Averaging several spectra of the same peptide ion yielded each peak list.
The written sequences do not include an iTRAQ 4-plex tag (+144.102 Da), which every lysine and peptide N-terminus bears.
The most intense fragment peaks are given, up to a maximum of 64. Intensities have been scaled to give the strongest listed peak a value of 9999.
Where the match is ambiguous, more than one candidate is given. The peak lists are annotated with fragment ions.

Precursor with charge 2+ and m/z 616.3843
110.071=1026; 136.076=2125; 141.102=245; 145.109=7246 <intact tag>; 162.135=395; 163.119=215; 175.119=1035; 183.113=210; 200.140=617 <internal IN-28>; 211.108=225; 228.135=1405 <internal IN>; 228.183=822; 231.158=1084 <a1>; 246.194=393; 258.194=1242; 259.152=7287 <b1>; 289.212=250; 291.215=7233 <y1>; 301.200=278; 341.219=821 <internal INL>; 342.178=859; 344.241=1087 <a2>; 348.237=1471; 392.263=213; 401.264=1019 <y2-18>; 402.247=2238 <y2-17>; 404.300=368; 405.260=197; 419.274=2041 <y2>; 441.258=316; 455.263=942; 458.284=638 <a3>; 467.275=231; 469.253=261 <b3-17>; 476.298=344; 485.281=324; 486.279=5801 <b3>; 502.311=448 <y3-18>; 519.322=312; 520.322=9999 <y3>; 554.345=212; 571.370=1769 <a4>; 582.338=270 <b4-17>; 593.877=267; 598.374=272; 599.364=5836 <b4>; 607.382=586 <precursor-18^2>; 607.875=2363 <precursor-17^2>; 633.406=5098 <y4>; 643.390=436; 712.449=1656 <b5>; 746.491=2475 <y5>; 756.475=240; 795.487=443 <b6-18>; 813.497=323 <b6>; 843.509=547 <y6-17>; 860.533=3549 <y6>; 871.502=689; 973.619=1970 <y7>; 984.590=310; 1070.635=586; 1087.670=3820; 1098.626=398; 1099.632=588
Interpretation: NINLITQK (confidence 0.99)
PTMs: only the fixed ones | Chemical formula: C49[13C]6H98N14[15N]2O15 | Monoisotopic mass: 1230.7540 Da | Intensity explained: 78% | Bonds covered: 7 of 7 | Stretches of unproven order: none

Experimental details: Material from Plasmodium falciparum was analysed. These are HCD spectra.